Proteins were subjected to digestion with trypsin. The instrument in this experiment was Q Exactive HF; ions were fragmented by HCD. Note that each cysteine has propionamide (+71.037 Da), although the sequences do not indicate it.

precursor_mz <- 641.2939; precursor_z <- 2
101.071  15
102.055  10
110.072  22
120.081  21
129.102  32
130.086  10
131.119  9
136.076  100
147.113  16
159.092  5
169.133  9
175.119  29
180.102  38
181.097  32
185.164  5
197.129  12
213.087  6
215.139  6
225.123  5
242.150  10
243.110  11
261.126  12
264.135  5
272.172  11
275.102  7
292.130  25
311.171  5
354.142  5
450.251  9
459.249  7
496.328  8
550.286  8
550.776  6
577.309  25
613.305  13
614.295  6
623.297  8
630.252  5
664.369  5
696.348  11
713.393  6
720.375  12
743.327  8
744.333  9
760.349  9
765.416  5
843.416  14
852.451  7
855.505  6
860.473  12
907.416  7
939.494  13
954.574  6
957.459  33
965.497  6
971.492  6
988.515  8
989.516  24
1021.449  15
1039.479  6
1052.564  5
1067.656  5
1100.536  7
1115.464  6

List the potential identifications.
LM(+15.99)NFM(+15.99)YFQR (confidence 0.99)

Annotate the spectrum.
175.119	y1
450.251	y3
613.305	y4
760.349	y5
907.416	y6
1021.449	y7
261.126	b2
696.348	y5-CH4SO
743.327	y5-NH3
843.416	y6-CH4SO
957.459	y7-CH4SO
197.129	b2-CH4SO
311.171	b3-CH4SO
101.071	imm. Q
120.081	imm. F
136.076	imm. Y